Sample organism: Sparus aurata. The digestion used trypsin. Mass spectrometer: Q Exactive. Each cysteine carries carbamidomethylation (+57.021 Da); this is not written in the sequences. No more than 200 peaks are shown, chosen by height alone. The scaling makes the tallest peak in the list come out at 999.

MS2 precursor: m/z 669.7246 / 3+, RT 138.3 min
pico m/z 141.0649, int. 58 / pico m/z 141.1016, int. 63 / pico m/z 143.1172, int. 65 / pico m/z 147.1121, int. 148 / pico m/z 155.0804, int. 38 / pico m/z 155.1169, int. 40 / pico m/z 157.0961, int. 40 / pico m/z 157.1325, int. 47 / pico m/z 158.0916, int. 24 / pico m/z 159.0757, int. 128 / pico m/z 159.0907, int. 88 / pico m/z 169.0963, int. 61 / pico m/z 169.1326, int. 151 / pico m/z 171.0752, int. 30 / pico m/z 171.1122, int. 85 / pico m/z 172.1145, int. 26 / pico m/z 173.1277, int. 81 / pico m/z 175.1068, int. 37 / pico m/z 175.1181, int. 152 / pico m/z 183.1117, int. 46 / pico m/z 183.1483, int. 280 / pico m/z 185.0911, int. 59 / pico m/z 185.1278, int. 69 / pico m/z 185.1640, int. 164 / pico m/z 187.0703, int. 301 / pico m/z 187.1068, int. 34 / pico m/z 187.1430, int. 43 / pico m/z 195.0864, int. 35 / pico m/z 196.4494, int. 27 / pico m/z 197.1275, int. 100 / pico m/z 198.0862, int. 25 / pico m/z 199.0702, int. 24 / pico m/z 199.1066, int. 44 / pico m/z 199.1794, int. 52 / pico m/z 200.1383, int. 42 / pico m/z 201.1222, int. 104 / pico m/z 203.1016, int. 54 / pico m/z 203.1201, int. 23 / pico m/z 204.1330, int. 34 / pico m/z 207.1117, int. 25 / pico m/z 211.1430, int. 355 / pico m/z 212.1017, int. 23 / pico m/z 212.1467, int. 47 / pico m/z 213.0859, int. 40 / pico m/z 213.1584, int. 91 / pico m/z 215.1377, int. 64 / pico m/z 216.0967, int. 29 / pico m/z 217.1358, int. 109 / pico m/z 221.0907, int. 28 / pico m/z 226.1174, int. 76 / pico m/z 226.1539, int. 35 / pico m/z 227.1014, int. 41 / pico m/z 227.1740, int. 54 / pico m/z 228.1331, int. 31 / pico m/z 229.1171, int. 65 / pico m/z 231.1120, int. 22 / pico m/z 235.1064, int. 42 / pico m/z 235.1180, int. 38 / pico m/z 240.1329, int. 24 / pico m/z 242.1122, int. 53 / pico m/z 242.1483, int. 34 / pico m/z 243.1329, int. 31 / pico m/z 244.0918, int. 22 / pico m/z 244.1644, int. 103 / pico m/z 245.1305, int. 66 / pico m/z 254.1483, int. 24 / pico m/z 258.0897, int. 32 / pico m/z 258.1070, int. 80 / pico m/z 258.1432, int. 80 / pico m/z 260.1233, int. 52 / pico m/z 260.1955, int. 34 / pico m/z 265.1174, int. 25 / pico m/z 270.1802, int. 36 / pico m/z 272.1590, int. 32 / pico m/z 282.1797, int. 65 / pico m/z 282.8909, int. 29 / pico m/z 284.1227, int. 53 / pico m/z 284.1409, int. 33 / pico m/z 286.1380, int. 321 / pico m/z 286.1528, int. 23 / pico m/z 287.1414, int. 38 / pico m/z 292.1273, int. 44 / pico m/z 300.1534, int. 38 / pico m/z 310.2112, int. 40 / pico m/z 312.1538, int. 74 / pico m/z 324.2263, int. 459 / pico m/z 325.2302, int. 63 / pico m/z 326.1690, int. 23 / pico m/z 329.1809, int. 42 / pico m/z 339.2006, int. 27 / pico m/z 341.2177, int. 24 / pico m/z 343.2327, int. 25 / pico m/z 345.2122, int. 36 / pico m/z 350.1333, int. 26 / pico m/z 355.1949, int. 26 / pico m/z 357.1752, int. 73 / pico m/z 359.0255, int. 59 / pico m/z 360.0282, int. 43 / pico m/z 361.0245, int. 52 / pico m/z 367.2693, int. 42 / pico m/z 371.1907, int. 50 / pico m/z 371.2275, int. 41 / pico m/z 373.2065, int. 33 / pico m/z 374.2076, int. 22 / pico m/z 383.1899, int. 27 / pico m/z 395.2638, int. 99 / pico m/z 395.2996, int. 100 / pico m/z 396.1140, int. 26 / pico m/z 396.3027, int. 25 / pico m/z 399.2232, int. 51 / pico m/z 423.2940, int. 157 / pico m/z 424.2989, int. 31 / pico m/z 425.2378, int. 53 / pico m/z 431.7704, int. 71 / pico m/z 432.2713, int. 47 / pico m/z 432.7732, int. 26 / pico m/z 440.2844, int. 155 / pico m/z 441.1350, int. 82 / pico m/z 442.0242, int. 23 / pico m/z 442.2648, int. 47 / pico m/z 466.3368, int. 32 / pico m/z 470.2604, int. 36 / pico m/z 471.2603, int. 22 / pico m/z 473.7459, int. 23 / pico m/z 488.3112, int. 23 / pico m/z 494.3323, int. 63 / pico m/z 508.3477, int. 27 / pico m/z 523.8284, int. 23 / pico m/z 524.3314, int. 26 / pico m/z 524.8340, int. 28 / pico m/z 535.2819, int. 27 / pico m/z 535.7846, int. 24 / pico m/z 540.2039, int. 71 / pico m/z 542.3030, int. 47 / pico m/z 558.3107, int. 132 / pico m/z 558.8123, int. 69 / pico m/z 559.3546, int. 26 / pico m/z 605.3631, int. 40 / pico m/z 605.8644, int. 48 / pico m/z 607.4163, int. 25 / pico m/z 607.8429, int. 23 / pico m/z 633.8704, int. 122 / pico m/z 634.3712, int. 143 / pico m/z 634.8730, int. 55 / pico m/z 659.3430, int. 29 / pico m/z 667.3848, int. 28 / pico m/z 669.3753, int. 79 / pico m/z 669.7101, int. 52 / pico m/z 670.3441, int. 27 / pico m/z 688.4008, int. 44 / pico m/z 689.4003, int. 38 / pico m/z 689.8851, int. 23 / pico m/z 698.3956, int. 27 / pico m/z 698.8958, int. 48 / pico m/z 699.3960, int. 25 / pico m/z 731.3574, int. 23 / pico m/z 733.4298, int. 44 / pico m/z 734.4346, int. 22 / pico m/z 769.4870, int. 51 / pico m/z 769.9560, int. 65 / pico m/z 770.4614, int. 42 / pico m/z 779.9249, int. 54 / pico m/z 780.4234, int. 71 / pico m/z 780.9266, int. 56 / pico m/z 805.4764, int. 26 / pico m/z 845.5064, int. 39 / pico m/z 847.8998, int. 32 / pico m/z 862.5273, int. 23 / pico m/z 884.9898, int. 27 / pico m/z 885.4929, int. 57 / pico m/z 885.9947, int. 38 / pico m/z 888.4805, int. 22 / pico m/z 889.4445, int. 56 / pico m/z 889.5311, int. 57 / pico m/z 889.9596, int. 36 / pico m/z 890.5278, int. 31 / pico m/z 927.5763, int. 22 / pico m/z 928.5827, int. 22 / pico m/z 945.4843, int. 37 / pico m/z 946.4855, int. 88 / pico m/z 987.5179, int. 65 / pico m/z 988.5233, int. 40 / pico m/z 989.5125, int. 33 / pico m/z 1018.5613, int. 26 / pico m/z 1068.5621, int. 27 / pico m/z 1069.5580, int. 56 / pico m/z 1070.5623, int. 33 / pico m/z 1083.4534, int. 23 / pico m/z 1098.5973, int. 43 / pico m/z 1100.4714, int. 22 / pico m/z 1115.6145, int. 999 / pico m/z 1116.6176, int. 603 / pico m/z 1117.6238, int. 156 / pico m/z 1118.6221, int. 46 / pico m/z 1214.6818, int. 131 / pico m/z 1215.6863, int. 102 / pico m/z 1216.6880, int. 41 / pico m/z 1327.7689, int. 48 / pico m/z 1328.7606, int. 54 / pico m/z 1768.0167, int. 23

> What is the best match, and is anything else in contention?
GEVLAPLLVPEGVVFRPSK
Est. probability: 99%

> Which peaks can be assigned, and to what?
1115.6145: y10 | 1116.6176: y10 isotope | 324.2263: PLL internal | 286.1380: b3 | 187.0703: b2 | 423.2940: PLLV internal | 1117.6238: y10 2nd isotope | 147.1121: y1 | 558.3107: y10²⁺ | 1214.6818: y11 | 159.0757: a2 | 1215.6863: y11 isotope | 395.2638: LAPL internal | 258.1432: a3 | 558.8123: y10²⁺ isotope | 282.1797: LAP internal | 325.2302: PLL internal isotope | 284.1227: PEG internal | 399.2232: b4 | 1327.7689: y12 | 442.2648: a5 | 1118.6221: y10 3rd isotope | 733.4298: y6 | 1098.5973: y10-NH3 | 371.2275: a4 | 1216.6880: y11 2nd isotope | 157.0961: y3-H2O²⁺ | 310.2112: LVP internal | 287.1414: b3 isotope | 470.2604: b5 | 424.2989: PLLV internal isotope | 383.1899: VPEG internal | 1018.5613: y9 | 607.8429: y11²⁺ | 326.1690: VPE internal | 734.4346: y6 isotope | 471.2603: b5 isotope